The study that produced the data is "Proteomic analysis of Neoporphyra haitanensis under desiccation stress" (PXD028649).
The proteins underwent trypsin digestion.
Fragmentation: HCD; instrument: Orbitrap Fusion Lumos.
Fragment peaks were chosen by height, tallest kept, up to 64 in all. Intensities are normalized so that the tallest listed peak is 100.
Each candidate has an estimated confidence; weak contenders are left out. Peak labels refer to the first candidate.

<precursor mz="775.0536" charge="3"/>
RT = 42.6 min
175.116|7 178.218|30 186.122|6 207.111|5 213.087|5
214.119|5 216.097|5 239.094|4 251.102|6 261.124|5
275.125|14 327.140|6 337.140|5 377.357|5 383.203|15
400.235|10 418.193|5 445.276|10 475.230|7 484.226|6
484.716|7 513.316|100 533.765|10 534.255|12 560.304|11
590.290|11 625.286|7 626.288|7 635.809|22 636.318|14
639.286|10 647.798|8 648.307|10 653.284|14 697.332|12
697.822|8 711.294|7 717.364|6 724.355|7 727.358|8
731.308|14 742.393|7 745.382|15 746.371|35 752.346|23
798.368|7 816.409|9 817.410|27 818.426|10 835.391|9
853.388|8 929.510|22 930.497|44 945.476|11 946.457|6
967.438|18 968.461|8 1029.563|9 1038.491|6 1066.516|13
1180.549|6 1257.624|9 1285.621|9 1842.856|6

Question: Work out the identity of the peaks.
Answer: 445.276 is y5+, 560.304 is y6+ +N[Deamidated], 746.371 is y8+ +GE, 817.410 is y9+ +A, 930.497 is y10+ +L, 1029.563 is y11+ +V, 1257.624 is y13+ +NN, 275.125 is b2+ +HH, 653.284 is b5+ +NTY, 327.140 is b5++, 752.346 is b6+ +V, 853.388 is b7+ +T, 967.438 is b8+ +N, 484.226 is b8++, 1066.516 is b9+ +V, 533.765 is b9++, 1180.549 is b10+ +N, 647.798 is b11++ +N, 697.332 is b12++ +V, 968.461 is b18++, 727.358 is y15-NH3++, 835.391 is b7-H2O+, 418.193 is b7-H2O++, 639.286 is b11-NH3++, 625.286 is a5+, 724.355 is a6+, 186.122 is internal NV-CO, 214.119 is internal NV, 216.097 is internal NT

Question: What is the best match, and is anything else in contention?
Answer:
* HHNTYVTNVNNVLAGEN[Deamidated]GGALK | 98%

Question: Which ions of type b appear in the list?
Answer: b2, b5, b6, b7, b8, b9, b10, b11, b12 and b18.